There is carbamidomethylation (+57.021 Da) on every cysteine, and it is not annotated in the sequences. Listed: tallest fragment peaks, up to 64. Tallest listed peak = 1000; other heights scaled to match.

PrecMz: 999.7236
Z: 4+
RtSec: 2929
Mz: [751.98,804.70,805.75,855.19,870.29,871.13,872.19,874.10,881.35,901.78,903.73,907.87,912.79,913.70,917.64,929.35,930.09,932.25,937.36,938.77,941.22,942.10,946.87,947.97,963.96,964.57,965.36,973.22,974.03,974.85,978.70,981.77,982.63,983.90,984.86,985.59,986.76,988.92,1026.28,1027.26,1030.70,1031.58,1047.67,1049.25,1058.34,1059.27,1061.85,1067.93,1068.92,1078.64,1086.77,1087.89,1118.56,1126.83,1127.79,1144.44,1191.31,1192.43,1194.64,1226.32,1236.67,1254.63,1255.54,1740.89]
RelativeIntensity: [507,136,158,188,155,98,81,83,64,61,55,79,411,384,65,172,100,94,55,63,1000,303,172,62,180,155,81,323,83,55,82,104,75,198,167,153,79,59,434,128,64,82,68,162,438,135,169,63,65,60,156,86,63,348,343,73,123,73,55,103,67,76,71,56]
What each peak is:
- 912.79: y17^2
- 1026.28: y20^2 +GIG
- 1061.85: y21^2 +A
- 1126.83: y22^2 +E
- 1191.31: y23^2 +E
- 983.90: y29^3
- 1047.67: b10
- 937.36: b18^2
- 973.22: b19^2 +A
- 1058.34: b21^2 +GI
- 1086.77: b22^2 +G
- 1194.64: b24^2 +DT
- 988.92: y19-H2O^2
- 963.96: b19-H2O^2
- 1049.25: b21-H2O^2
Peptide call: QAAAQPHTEIPEGITAEEAGIGDTPN[Deamidated]QEDQAAGHVTQGR (very weak) or QAAAQPHTEIPEGITAEEAGIGDTPNQ[Deamidated]EDQAAGHVTQGR (very weak) or QAAAQPHTEIPEGITAEEAGIGDTPNQEDQAAGHVTQ[Deamidated]GR (very weak) or QAAAQPHTEIPEGITAEEAGIGDTPNQEDQ[Deamidated]AAGHVTQGR (very weak)
Same sequence; the site is what is uncertain.
Precursor neutral mass: 3994.865 Da

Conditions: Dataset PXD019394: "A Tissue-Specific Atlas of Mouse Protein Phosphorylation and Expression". Sample source (organism): Mus musculus. Sample details: run type: fraction series; material: brain; extract: whole proteome, in-gel tryptic digest; fraction: 5. For digestion, trypsin was used. MS instrument: LTQ Orbitrap | fragmentation: CID. Fragment m/z values are accurate only to about 0.5.